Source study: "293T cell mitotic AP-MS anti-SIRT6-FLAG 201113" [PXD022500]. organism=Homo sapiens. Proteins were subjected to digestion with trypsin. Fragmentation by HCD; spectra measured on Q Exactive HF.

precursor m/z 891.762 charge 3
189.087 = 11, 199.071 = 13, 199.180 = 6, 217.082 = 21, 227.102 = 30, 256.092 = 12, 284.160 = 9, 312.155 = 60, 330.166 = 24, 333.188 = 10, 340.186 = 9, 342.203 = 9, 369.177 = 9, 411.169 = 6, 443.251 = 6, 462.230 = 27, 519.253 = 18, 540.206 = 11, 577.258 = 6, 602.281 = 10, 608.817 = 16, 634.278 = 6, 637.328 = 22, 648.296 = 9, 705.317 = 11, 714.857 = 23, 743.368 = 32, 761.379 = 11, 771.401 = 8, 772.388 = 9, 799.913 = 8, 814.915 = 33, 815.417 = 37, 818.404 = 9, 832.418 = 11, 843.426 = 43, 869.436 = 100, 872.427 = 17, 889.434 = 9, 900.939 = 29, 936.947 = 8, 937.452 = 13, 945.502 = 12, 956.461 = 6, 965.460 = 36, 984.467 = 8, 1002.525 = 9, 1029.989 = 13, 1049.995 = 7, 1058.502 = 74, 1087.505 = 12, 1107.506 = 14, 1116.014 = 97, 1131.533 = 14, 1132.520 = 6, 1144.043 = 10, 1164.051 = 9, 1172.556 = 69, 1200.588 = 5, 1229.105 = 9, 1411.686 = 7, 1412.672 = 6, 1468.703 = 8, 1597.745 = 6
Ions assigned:
m/z 333.19: y3+
m/z 462.23: y4+
m/z 577.26: y5+
m/z 648.30: y6+
m/z 761.38: y7+
m/z 832.42: y8+
m/z 945.50: y9+
m/z 637.33: y11++
m/z 743.37: y13++
m/z 799.91: y14++
m/z 843.43: y15++
m/z 900.94: y16++
m/z 965.46: y17++
m/z 1058.50: y18++
m/z 1116.01: y19++
m/z 1172.56: y20++
m/z 1229.11: y21++
m/z 217.08: b2+
m/z 330.17: b3+
m/z 443.25: b4+
m/z 1468.70: y13-NH3+
m/z 956.46: y17-H2O++
m/z 1050.00: y18-NH3++
m/z 1107.51: y19-NH3++
m/z 1164.05: y20-NH3++
m/z 199.07: b2-H2O+
m/z 312.16: b3-H2O+
m/z 189.09: a2+
m/z 342.20: internal ILD
Rank 1: DTILDWEDSLPDRD(+57.02)LALADEASR
Certainty: long shot, 20%
Other contenders: DTILDWEDSLPD(+57.02)RDLALADEASR - long shot, 15%; DTILDWED(+57.02)SLPDRDLALADEASR - long shot, 10%; DTILDWEDSLPDRDLALAD(+57.02)EASR - long shot, 10%; another sequence or form - toss-up, 45%
The doubt is over which residue is modified.
Neutral mass: 2672.264 Da